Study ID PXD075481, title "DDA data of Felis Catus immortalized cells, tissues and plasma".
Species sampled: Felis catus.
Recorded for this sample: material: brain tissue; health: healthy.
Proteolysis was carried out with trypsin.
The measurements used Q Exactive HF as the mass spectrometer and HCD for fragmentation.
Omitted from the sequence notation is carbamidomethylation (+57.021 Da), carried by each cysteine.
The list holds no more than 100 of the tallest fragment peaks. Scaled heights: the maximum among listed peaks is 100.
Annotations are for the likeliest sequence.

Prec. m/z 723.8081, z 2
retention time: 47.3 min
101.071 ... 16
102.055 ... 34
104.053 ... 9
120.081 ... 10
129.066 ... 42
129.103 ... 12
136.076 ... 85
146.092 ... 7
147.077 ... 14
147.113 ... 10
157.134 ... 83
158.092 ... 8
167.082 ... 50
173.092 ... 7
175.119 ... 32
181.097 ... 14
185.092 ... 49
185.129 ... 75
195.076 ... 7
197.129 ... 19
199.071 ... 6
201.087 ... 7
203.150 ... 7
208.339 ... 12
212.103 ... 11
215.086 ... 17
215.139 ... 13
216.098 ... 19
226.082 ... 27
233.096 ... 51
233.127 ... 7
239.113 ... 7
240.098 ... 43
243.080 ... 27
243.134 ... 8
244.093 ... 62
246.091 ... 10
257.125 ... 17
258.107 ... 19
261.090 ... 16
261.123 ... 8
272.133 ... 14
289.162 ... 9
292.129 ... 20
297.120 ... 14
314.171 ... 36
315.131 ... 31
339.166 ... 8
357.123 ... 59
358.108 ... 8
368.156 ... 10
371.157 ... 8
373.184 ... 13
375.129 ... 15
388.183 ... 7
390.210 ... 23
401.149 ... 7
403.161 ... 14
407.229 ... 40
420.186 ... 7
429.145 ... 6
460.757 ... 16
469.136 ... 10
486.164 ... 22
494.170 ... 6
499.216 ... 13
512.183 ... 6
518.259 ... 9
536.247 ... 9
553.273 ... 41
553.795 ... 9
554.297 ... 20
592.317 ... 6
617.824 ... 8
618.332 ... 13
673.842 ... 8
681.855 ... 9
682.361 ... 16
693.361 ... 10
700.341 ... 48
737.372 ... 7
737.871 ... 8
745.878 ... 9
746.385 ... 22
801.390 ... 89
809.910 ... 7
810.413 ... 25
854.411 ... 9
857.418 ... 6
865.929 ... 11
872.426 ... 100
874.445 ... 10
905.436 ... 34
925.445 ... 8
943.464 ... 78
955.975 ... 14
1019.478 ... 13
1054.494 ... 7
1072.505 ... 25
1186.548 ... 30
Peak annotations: 175.119 [y1 +R]; 289.162 [y2 +N]; 390.210 [y3 +T]; 553.273 [y4 +Y]; 700.341 [y5 +F]; 801.390 [y6 +T]; 872.426 [y7 +A]; 943.464 [y8 +A]; 1072.505 [y9 +E]; 1186.548 [y10 +N]; 261.090 [b2 +EM]; 375.129 [b3 +N]; 158.092 [y1-NH3]; 272.133 [y2-NH3]; 373.184 [y3-NH3]; 536.247 [y4-NH3]; 854.411 [y7-H2O]; 925.445 [y8-H2O]; 1054.494 [y9-H2O]; 243.080 [b2-H2O]; 357.123 [b3-H2O]; 358.108 [b3-NH3]; 486.164 [b4-H2O]; 102.055 [a1]; 233.096 [a2]; 173.092 [int. AT]; 201.087 [int. EA]; 216.098 [int. TN]; 226.082 [int. NE-H2O]; 244.093 [int. NE]; 246.091 [int. MN]; 297.120 [int. NEA-H2O]; 315.131 [int. NEA]; 104.053 [imm(M)]; 120.081 [imm(F)]; 136.076 [imm(Y)]
Proposed sequence: EMNEAATFYTNR
Conf.: 90%
Other contenders: none
Modified residues: none; Molecular formula: C61H91N17O22S; Bonds covered: 10 of 11; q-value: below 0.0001; From protein: Adenylyl cyclase-associated protein (CAP2, A0ABI7YY55); Position in protein: 274-285; Organism: Felis catus; Observed mass: 1445.602 Da; Residues the ladder does not order: E1-M2
Probable co-eluting peptide: AIEINPDSAQPYK, charge 2, m/z 723.36; its peaks: 147.113 [y1]; 185.129 [b2]; 314.171 [b3]; 407.229 [y3]; 693.361 [y6]; 905.436 [y8]; 1019.478 [y9]